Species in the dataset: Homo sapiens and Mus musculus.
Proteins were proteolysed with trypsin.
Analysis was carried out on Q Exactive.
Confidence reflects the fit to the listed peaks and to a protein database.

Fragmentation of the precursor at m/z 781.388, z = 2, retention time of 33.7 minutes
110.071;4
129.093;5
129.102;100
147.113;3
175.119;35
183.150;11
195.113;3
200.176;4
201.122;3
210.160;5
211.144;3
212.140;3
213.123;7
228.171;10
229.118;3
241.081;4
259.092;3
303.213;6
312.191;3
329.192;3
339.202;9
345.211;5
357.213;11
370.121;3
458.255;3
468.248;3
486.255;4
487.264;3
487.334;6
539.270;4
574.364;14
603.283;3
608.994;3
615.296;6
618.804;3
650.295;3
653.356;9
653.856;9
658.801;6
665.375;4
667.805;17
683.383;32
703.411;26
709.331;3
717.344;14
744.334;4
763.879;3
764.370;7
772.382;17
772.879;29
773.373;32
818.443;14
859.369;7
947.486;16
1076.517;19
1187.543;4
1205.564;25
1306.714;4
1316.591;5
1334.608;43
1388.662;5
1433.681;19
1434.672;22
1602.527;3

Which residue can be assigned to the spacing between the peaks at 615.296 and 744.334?
Here the gap is 129.038, a match for glutamate (E) with its residue mass of 129.043.

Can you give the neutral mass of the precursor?
From (m/z − 1.00728) × 2 we get 1560.761 Da.

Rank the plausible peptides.
#1 KVEEEEDESALKR (confidence 0.99)

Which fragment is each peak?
[(175.12, "y1"), (200.18, "a2"), (201.12, "int(VE-CO)"), (210.16, "b2-H2O"), (211.14, "b2-NH3"), (228.17, "b2"), (229.12, "int(VE)"), (241.08, "int(EE-H2O)"), (259.09, "int(EE)"), (303.21, "y2"), (339.20, "b3-H2O"), (357.21, "b3"), (468.25, "b4-H2O"), (486.26, "b4"), (487.33, "y4"), (574.36, "y5"), (603.28, "y10^2+"), (615.30, "b5"), (658.80, "y11-H2O^2+"), (667.81, "y11^2+"), (703.41, "y6"), (717.34, "y12^2+"), (744.33, "b6"), (772.38, "parent-H2O^2+"), (772.88, "parent-NH3^2+"), (773.37, "parent-NH3^2+ isotope"), (818.44, "y7"), (859.37, "b7"), (947.49, "y8"), (1076.52, "y9"), (1187.54, "y10-H2O"), (1205.56, "y10"), (1316.59, "y11-H2O"), (1334.61, "y11"), (1433.68, "y12"), (1434.67, "y12 isotope")]

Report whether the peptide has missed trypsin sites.
Missed after K1 and K12; count 2.

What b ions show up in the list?
b2, b3, b4, b5, b6 and b7.

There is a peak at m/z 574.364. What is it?
For m/z 574.364, the assignment is y5: the last 5 residues (SALKR), charge 1+.